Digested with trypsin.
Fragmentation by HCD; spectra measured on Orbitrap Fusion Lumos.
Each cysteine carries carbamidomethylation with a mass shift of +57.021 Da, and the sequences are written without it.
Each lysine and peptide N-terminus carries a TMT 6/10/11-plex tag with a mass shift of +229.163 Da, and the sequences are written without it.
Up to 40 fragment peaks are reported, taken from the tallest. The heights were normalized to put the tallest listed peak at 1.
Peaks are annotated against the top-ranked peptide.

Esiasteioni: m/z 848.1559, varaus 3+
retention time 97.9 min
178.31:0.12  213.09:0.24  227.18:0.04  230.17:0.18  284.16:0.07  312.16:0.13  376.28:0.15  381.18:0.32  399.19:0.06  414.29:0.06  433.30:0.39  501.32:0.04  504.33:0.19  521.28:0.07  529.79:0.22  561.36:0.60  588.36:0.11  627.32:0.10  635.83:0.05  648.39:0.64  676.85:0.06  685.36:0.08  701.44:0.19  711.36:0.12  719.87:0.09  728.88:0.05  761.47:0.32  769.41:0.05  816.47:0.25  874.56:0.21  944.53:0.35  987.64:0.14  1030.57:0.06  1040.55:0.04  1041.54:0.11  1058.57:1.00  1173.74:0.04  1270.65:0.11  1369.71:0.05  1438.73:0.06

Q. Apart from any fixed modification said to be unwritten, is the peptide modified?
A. None.

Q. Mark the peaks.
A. 213.09 PD internal, 227.18 II internal, 230.17 intact tag, 312.16 PDV internal, 376.28 y1, 399.19 PDVS internal, 414.29 b2, 433.30 y2, 501.32 b3, 504.33 y3, 561.36 y4, 588.36 b4, 648.39 y5, 701.44 b5, 761.47 y6, 816.47 b6, 874.56 y7, 944.53 b7, 987.64 y8, 1030.57 a8, 1040.55 b8-H2O, 1041.54 b8-NH3, 1058.57 b8, 1173.74 y10, 1270.65 b10, 1369.71 b11, 1438.73 b12-H2O

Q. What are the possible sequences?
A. {"ALSSLDQNPDVSVIILSGAGK": 0.99}

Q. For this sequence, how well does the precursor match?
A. Theoretical m/z 848.1546; mass error +1.5 ppm.

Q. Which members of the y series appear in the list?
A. y1, y2, y3, y4, y5, y6, y7, y8 and y10.

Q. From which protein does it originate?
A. Delta(3,5)-Delta(2,4)-dienoyl-CoA isomerase, peroxisomal (DCI1, Q9FHR8), residues 45 to 65.

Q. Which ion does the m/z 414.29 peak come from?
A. The peak at m/z 414.29 is the ion b2, which here means the first 2 residues (AL), charge 1+.